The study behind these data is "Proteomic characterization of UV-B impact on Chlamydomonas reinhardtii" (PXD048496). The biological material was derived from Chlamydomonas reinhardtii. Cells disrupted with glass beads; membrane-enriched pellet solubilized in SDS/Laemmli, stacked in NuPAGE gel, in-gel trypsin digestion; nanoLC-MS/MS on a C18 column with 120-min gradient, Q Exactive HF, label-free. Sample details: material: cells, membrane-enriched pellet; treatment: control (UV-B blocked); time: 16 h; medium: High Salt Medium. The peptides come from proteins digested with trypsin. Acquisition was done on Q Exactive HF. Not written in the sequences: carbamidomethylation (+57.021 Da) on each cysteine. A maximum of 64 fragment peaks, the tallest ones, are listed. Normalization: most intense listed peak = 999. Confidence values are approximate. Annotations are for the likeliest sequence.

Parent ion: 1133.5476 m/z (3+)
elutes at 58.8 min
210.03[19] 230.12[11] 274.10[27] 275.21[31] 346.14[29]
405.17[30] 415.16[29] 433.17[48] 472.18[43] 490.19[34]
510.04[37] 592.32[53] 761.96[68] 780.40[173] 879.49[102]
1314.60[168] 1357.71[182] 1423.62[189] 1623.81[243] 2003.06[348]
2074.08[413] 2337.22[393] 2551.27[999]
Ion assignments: 274.10 int(SGE); 275.21 y2; 346.14 b3; 405.17 a4; 415.16 b4-H2O; 433.17 b4; 472.18 b5-H2O; 490.19 b5; 592.32 y5; 780.40 y7; 879.49 y8; 2003.06 y19; 2074.08 y20; 2551.27 y25
Proposed peptides:
1. [Gln->pyro-Glu]-QAYSGETQSEGGFAPNRVSAASLLDVSTTTDKK	90%
PTMs: cyclisation to pyroglutamate on the N-terminus | Chemical formula: C144H228N40O55 | Monoisotopic mass: 3397.6274 Da | Precursor error: -1.9 ppm | Share of listed intensity explained: 64% | Protein match: Oxygen-evolving enhancer protein 2, chloroplastic (PSBP, P11471) | Order taken from the database: Q1-Y3, E6-Q8, S9-F13, P15-D25, S27-T28, T29-D31